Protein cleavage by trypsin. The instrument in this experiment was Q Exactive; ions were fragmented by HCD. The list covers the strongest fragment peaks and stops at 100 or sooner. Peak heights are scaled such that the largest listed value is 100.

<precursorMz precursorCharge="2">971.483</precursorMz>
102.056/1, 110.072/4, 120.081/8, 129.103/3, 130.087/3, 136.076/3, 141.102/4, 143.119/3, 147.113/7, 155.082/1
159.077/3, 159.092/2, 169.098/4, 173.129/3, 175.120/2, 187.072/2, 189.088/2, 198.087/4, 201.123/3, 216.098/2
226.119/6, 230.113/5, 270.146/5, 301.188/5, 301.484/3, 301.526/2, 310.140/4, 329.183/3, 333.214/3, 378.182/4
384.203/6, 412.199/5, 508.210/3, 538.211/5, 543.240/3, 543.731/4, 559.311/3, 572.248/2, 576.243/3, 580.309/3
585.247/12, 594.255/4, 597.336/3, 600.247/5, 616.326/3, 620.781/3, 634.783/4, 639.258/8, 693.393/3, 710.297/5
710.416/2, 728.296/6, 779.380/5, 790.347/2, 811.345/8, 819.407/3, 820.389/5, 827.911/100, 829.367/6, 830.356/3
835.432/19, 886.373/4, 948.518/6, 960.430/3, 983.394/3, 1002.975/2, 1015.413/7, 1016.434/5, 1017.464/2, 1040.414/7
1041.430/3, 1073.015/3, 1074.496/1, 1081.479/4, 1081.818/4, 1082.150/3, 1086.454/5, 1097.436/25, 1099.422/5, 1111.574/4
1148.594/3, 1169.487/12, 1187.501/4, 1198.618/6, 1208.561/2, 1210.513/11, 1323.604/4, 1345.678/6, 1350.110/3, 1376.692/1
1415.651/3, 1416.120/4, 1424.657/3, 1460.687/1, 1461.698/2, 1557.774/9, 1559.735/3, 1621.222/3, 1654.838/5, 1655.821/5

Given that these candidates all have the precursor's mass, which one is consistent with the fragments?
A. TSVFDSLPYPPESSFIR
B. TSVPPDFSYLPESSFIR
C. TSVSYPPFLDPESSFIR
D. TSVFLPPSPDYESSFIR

TSVPPDFSYLPESSFIR, labeled B. How many b and y ions does each candidate match? 5 for A, 12 for B, 5 for C and 4 for D.

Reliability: high, 99%
Peak annotations: 102.06 = imm E, 120.08 = imm F, 136.08 = imm Y, 175.12 = y1, 189.09 = b2, 270.15 = b3-H2O, 310.14 = internal PPD, 779.38 = y13++, 819.41 = y14-NH3++, 827.91 = y14++, 835.43 = y7, 948.52 = y8, 1111.57 = y9, 1198.62 = y10, 1345.68 = y11, 1460.69 = y12, 1461.70 = y12 isotope, 1557.77 = y13, 1654.84 = y14